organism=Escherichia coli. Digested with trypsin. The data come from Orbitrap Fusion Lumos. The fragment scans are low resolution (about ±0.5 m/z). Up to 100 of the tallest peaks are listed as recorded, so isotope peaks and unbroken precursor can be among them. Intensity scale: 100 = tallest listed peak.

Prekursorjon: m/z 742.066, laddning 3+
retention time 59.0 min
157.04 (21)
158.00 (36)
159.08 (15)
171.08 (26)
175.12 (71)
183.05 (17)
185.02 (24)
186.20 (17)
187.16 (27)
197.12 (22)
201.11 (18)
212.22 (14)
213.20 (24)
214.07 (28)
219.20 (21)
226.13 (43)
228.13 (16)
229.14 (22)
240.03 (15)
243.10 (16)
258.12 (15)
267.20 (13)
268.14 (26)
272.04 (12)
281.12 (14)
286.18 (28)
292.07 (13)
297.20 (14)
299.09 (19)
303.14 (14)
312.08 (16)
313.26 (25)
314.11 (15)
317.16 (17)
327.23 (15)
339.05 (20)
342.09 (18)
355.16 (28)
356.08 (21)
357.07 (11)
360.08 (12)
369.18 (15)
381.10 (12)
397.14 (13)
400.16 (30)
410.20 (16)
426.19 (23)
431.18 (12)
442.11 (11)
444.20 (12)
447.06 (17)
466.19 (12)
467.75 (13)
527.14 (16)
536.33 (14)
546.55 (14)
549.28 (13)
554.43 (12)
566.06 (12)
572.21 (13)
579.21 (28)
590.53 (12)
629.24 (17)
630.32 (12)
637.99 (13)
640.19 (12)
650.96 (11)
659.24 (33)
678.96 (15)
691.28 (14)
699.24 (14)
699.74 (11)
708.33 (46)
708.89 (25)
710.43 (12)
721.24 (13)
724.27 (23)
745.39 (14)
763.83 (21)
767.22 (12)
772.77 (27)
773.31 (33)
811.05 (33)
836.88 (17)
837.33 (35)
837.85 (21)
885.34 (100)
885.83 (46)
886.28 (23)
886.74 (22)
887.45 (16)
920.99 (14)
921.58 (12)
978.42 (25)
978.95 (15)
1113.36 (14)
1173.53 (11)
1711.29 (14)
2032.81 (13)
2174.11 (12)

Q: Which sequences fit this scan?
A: IGVNAPKEVSVHREEIYQR
ID confidence: 99%
Next best: nothing close

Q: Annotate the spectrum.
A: 157.04: y1-H2O | 158.00: y1-NH3 | 171.08: b2 | 175.12: y1 | 303.14: y2 | 466.19: y3 | 579.21: y4 | 659.24: y10 2+ | 691.28: y5-NH3 | 708.33: y5 | 763.83: y12-H2O 2+ | 773.31: y12 2+ | 836.88: y13 2+ | 837.33: y6 | 885.34: y14 2+ | 920.99: y15 2+

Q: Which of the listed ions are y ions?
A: y1, y2, y3, y4, y5, y6, y10, y12, y13, y14 and y15.